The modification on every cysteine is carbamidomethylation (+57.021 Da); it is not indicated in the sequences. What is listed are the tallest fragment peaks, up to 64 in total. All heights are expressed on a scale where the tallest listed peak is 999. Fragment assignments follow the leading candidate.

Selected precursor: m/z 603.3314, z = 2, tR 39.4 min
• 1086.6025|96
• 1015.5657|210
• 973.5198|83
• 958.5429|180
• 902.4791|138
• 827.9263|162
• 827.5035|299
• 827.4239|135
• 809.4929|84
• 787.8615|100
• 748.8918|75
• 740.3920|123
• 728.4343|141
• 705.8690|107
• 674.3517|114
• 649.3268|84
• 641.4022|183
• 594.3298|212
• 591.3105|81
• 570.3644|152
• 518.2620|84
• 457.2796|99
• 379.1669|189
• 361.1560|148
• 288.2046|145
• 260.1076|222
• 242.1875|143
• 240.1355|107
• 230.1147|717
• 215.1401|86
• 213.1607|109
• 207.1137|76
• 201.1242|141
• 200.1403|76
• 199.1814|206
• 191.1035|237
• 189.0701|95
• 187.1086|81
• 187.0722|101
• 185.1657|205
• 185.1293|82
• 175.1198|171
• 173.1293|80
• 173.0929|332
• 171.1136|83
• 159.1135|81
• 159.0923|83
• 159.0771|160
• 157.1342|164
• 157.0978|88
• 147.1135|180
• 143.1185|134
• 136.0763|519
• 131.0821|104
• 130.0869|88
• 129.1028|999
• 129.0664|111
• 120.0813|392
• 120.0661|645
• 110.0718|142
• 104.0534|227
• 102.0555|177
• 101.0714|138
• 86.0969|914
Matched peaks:
120.0661 → y(1) +T
191.1035 → y(2) +A
379.1669 → y(4) +MG
242.1875 → b(2) +LK
457.2796 → b(5) +GAS
570.3644 → b(6) +L
641.4022 → b(7) +A
728.4343 → b(8) +S
827.5035 → b(9) +V
958.5429 → b(10) +M
1015.5657 → b(11) +G
1086.6025 → b(12) +A
102.0555 → y(1)-H2O
173.0929 → y(2)-H2O
230.1147 → y(3)-H2O
361.1560 → y(4)-H2O
809.4929 → b(9)-H2O
594.3298 → precursor-H2O²⁺
101.0714 → internal GA-CO
129.0664 → internal GA
131.0821 → internal AS-CO
157.1342 → internal LA-CO
159.0771 → internal AS
159.1135 → internal SV-CO
173.1293 → internal SL-CO
185.1293 → internal LA
187.1086 → internal SV
189.0701 → internal MG
201.1242 → internal SL
260.1076 → internal MGA
86.0969 → immonium L/I
104.0534 → immonium M
Candidates:
1. LKGASLASVMGAT (prob. 0.99)
Molecular formula: C51H92N14O17S; Share of listed intensity explained: 56%; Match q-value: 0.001; Termini: one end was not made by the enzyme; Order taken from the database: L1-K2, G3-S5

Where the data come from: Sample conditions: organism: mouse cecal microbiota; treatment: 100% U-13C glucose labelling; medium: deoxygenated M9 medium with 0.3 g/L sodium thioglycolate; setting: anaerobic incubation. Digestion enzyme: trypsin. The mass spectrometer used was Orbitrap Fusion Lumos, with HCD as the fragmentation method.